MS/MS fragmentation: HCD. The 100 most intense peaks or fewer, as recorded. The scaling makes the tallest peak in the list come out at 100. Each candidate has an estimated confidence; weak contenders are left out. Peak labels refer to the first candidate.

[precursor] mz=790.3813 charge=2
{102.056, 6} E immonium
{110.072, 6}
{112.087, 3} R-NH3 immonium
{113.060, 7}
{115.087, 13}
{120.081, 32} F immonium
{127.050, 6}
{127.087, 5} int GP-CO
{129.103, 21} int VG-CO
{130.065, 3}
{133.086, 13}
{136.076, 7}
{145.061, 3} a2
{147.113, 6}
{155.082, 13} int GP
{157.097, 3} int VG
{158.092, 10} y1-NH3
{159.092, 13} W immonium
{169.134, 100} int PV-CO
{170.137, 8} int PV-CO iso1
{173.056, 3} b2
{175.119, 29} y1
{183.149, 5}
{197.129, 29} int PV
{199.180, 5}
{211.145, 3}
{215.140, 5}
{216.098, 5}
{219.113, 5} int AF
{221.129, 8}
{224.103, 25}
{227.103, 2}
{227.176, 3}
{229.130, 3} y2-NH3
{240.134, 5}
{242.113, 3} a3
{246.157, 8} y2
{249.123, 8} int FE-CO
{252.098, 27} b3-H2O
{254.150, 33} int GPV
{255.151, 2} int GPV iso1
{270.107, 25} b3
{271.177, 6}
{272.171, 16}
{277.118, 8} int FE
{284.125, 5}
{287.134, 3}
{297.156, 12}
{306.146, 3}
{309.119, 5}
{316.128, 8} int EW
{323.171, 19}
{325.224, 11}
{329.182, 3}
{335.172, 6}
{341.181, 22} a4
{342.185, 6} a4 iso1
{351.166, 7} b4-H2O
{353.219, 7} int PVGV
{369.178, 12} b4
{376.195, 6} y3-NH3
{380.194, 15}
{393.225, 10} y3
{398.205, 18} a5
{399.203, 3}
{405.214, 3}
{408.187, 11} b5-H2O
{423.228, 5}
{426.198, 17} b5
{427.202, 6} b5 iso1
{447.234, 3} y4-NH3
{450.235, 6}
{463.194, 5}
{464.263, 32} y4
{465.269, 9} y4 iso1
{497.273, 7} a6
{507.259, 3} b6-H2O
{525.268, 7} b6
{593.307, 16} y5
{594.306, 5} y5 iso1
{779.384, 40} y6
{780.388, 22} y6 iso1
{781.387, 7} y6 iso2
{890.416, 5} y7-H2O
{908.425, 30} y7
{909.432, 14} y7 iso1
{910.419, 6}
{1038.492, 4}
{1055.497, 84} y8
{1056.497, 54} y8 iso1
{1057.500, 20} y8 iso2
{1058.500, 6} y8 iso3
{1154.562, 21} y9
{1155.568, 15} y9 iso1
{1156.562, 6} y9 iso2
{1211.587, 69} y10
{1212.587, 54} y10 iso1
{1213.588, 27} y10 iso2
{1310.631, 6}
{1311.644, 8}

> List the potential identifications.
N[+0.9840]GPVGVFEWEAFAR, 99%